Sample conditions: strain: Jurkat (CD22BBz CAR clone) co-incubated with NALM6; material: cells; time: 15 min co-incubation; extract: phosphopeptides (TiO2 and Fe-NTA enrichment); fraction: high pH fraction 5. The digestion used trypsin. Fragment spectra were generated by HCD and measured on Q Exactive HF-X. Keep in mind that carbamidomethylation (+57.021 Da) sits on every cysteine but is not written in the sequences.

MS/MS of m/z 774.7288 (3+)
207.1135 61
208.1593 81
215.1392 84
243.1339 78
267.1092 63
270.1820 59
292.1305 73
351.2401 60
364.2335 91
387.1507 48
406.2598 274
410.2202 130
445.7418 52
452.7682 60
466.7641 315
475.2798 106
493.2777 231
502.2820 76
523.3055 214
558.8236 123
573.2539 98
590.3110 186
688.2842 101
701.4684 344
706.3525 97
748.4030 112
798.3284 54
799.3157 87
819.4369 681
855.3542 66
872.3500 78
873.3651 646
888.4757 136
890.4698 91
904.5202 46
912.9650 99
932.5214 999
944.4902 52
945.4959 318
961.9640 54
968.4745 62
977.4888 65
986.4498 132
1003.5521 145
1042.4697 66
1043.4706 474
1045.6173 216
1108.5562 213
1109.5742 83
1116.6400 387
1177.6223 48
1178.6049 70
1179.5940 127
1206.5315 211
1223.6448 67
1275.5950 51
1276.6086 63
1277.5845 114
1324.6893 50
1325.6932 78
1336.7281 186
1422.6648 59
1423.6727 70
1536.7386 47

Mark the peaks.
932.5214 → b9
819.4369 → b8
873.3651 → y8
1043.4706 → y10
1116.6400 → b11
945.4959 → y10-H3PO4
466.7641 → b9++
406.2598 → y4
493.2777 → b4
523.3055 → b10++
1108.5562 → y11-H3PO4
1206.5315 → y11
1336.7281 → b13
590.3110 → y6-H3PO4
888.4757 → y9-H3PO4
986.4498 → y9
410.2202 → b8++
1179.5940 → y12-H3PO4
558.8236 → b11++
748.4030 → b7
475.2798 → y5-H3PO4
688.2842 → y6
573.2539 → y5
364.2335 → b3
799.3157 → y7-NH3
208.1593 → y2
292.1305 → int(AYG)
855.3542 → y8-H2O
267.1092 → int(HE)
798.3284 → y7-H2O
904.5202 → a9

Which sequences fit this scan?
1. LIHEPSAALLAYGIGQDS[+79.9663]PTGK[+4.0251] (98%)

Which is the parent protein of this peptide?
Heat shock 70 kDa protein 14 (HSPA14, Q0VDF9), residues 169 to 190.

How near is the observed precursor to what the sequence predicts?
The m/z should be 774.7275 in theory, so the error is +1.7 ppm.

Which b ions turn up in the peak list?
b3, b4, b7, b8, b9, b10, b11 and b13.

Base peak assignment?
m/z 932.5214: b9, the first 9 residues (LIHEPSAAL), charge 1+.